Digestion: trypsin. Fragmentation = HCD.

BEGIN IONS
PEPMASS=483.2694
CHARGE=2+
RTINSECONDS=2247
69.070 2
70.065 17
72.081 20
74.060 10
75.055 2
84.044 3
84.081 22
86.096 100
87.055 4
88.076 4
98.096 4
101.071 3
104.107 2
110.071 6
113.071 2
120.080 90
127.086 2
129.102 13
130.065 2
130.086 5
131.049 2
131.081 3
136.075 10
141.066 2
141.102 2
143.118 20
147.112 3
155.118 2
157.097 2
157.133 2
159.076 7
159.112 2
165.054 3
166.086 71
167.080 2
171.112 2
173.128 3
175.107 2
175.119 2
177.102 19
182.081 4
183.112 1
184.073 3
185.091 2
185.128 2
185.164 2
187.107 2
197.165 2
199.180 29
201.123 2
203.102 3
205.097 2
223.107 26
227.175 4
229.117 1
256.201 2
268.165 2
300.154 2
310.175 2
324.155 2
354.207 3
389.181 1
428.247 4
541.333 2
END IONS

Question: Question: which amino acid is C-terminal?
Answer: F (phenylalanine).

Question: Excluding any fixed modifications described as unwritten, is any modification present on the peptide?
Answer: No, nothing to report.

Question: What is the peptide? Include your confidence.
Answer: KLDALTTGF
Conf.: very strong

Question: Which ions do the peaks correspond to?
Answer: 74.060 immonium T, 84.081 immonium K-NH3, 86.096 immonium L/I, 120.080 immonium F, 131.081 TG-CO internal, 141.066 TG-H2O internal, 157.133 AL-CO internal, 159.076 TG internal, 166.086 y1, 175.107 TT-CO internal, 185.091 TT-H2O internal, 185.128 AL internal, 201.123 LD-CO internal, 203.102 TT internal, 205.097 y2-H2O, 223.107 y2, 229.117 LD internal, 300.154 LDA internal, 324.155 y3, 428.247 b4, 541.333 b5

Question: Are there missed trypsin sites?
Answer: 1 left uncut: after K1.

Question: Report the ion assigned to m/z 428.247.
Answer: The peak at m/z 428.247 comes from b4, that is, the first 4 residues (KLDA), charge 1+.

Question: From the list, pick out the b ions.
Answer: b4 and b5.